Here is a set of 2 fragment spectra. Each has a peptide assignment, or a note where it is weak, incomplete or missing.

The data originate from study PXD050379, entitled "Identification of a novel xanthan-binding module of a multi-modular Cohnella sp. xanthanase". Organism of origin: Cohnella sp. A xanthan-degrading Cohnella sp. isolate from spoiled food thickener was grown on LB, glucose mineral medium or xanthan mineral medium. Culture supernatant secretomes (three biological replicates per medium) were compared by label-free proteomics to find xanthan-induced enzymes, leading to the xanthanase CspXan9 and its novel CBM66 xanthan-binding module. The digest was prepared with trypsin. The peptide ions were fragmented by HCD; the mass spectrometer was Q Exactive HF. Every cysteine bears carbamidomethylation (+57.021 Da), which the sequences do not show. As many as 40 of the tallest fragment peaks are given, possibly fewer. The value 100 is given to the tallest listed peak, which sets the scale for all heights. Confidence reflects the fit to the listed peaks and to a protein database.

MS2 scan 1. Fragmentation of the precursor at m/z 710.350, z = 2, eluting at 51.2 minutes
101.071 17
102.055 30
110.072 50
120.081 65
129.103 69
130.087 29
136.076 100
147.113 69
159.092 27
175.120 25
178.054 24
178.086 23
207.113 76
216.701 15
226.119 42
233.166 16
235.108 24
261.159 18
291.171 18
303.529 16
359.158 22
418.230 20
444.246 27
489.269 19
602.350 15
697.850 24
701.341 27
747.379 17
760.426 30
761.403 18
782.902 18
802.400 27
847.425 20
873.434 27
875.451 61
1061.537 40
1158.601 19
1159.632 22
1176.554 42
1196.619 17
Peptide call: GSVN[Deamidated]WDSALAAAEK, probability 0.98
PTMs: deamidation on N4
Elemental formula: C61H94N16O23
Bonds covered: 8 of 13
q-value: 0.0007
Measured neutral mass: 1418.685 Da
Marked peaks: 147.11 y1, 418.23 y4, 489.27 y5, 602.35 y6, 760.43 y8, 875.45 y9, 1061.54 y10, 1176.55 y11, 359.16 b4, 129.10 y1-18, 130.09 y1-17, 226.12 b3-18, 701.34 parent-18^2, 102.06 Imm-E, 159.09 Imm-W

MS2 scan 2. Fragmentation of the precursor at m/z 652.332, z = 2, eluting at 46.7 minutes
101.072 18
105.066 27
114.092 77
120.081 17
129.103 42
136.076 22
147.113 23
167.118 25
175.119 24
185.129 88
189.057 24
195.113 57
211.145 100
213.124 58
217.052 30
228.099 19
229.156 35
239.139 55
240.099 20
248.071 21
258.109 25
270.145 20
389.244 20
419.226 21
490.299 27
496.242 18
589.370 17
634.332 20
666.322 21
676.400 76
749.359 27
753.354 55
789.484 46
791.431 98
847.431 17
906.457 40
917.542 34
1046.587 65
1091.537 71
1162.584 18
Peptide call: [Acetyl]-VAGQDPAAYIEK, probability 0.80
Measured neutral mass: 1302.649 Da
Marked peaks: 147.11 y1, 389.24 y3, 791.43 y7, 906.46 y8, 1091.54 y10, 1162.58 y11, 213.12 b2, 270.15 b3, 129.10 y1-18, 195.11 b2-18, 114.09 a1, 185.13 a2, 101.07 Imm-Q, 136.08 Imm-Y